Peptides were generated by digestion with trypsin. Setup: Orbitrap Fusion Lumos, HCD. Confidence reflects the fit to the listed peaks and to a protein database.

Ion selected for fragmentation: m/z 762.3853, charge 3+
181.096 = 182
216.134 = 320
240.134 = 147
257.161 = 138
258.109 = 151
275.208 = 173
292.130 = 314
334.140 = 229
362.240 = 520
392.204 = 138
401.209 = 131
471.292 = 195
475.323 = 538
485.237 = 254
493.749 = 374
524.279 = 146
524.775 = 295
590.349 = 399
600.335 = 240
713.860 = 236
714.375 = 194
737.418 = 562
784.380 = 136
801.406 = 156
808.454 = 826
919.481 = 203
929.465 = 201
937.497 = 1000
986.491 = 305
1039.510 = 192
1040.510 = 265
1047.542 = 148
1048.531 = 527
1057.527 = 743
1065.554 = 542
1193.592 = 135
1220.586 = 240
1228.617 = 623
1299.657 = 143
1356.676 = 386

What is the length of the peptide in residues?
20 residues in total.

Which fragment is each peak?
ion	m/z
y2 +KK	275.208
y3 +S	362.240
y4 +I	475.323
y5 +D	590.349
y6 +F	737.418
y7 +A	808.454
y8 +E	937.497
y9 +Q	1065.554
y10 +Y	1228.617
y11 +A	1299.657
y12 +G	1356.676
b2 +KQ	257.161
b4 +TI	471.292
b5 +E	600.335
b6 +N	714.375
b7 +S	801.406
b7²⁺	401.209
b8 +Q	929.465
b9 +G	986.491
b9²⁺	493.749
b10 +A	1057.527
b11 +Y	1220.586
y8-H2O	919.481
y9-H2O	1047.542
y9-NH3	1048.531
y9-H2O²⁺	524.279
b2-NH3	240.134
b7-NH3	784.380
b7-H2O²⁺	392.204
b9-NH3²⁺	485.237
b10-H2O	1039.510
b10-NH3	1040.510
internal SK	216.134
internal QE	258.109
internal YQ	292.130
internal AFD	334.140

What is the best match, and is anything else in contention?
KQTIENSQGAYQEAFDISKK, confident